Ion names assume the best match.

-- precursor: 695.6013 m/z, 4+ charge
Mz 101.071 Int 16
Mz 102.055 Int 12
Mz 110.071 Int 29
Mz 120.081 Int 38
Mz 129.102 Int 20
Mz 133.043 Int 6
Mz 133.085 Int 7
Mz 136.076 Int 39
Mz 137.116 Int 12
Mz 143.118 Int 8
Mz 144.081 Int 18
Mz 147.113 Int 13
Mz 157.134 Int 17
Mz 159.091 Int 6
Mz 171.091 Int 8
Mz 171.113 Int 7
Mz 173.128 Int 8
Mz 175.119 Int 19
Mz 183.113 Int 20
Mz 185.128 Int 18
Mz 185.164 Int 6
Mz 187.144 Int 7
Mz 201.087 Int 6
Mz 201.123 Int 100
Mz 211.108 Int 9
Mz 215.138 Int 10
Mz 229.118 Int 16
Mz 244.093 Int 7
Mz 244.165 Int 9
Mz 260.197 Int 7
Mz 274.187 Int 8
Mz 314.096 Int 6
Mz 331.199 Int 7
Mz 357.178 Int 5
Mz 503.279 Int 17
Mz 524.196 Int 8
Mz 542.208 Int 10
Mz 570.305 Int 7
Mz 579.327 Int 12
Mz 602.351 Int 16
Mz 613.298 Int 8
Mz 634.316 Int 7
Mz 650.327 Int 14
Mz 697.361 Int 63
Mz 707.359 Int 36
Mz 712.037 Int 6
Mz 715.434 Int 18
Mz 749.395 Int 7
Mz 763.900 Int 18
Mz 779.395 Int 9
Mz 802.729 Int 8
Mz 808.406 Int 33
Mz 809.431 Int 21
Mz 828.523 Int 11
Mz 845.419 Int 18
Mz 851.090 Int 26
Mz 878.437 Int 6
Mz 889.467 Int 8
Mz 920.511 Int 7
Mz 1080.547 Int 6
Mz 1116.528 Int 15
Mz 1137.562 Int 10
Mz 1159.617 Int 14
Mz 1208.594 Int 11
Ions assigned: y1 at 175.119 | y4 at 579.327 | y11^2+ at 707.359 | y12^2+ at 763.900 | y17^3+ at 712.037 | y19^3+ at 779.395 | y20^3+ at 808.406 | y21^3+ at 851.090 | b2 at 229.118 | b3 at 357.178 | b10 at 1116.528 | b2-18 at 211.108 | a2 at 201.123 | int(DQ) at 244.093 | immonium Q at 101.071 | immonium E at 102.055 | immonium H at 110.071 | immonium F at 120.081 | immonium Y at 136.076
Sequence: DLQSSDRLSNHISSLFREDQIYR
Estimated probability: 0.90
Mods: none
Calculated monoisotopic mass: 2778.3685 Da
Protein: Glucose-6-phosphate 1-dehydrogenase (G6PD, P11413)
Location: 176-198
Species: Homo sapiens
Measured neutral mass: 2778.376 Da
Order taken from the database: D1-L2, S5-D6, R7-N10, S13-D19, Q20-Y22

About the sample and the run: The analysed material came from Homo sapiens. Sample details: material: breast tumour tissue (FFPE) spiked with super-SILAC mix. Digestion enzyme: trypsin. Tandem mass spectra were obtained by HCD.